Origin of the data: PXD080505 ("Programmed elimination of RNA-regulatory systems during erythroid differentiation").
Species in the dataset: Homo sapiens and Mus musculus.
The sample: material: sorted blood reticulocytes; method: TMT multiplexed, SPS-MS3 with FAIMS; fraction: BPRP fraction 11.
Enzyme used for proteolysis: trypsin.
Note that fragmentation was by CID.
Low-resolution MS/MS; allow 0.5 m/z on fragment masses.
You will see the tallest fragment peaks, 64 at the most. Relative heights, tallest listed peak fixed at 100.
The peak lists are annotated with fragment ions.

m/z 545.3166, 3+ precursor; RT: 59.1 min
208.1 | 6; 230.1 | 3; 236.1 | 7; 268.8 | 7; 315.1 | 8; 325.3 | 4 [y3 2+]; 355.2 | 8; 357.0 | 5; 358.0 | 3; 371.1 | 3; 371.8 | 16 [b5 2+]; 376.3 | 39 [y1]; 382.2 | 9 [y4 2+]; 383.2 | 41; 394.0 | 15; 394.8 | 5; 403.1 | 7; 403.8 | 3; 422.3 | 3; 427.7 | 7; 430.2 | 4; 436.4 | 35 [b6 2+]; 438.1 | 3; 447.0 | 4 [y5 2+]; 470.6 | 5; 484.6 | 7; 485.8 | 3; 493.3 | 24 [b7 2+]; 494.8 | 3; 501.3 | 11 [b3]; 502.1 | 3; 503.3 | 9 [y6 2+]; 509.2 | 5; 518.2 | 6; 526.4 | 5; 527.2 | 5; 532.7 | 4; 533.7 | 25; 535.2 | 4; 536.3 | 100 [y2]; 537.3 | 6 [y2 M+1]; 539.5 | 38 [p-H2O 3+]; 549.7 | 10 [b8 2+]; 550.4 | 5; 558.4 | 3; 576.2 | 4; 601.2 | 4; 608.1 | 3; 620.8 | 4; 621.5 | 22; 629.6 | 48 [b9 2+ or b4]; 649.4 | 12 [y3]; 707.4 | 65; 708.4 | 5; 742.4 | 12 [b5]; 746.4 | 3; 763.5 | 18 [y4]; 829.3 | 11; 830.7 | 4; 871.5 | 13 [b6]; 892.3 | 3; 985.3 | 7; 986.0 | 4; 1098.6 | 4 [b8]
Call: (tmt)-SLAQLENLC(cam)K(tmt)
Assignment confidence: firm, 99%
Modifications: a TMT 6/10/11-plex tag on the N-terminus, carbamidomethylation on C9 and a TMT 6/10/11-plex tag on K10; Share of listed intensity explained: 53%; Bond coverage: 7 of 9; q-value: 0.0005; Measured neutral mass: 1632.928 Da; Stretches of unproven order: S1-A3